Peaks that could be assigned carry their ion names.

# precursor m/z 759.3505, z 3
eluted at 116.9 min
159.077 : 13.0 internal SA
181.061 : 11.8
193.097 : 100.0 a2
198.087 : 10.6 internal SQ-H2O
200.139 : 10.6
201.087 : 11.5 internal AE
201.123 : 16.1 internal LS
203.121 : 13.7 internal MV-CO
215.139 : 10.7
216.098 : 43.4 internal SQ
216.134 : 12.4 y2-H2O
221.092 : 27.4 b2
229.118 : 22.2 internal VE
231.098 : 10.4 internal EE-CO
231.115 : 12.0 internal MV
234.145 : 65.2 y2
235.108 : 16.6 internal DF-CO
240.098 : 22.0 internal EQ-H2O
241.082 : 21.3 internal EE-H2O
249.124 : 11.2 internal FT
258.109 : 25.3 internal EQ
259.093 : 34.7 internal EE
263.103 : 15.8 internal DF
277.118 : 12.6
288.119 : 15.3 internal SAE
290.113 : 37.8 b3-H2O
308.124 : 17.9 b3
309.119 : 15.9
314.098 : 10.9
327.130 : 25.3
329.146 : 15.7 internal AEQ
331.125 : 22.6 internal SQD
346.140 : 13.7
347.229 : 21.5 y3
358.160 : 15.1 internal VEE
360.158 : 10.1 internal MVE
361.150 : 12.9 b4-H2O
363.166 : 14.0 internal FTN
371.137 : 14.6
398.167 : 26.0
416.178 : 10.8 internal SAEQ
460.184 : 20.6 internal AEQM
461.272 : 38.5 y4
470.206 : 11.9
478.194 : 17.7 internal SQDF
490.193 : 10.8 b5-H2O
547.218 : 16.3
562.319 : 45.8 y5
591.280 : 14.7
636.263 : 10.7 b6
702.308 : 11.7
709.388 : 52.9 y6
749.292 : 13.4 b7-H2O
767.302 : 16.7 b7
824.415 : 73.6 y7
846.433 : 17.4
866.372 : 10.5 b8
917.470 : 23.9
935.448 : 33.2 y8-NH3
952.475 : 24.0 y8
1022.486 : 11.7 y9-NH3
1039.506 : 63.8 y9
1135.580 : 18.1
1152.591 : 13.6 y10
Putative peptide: GYSAEQMVEELSQDFTNISK
Estimated confidence: secure
Other candidates: n/a
Protein match: DNA starvation/stationary phase protection protein (dps, W8TUK8); Species: Staphylococcus aureus; Stretches of unproven order: G1-Y2, A4-Q6, S19-K20

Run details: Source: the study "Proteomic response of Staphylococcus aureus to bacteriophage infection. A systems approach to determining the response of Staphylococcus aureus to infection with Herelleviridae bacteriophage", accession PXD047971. Species: Staphylococcus aureus. Sample details: strain: SA191REV (sequence type 239); material: cells; medium: LB. The digesting enzyme was trypsin. Analysis was carried out on Q Exactive HF.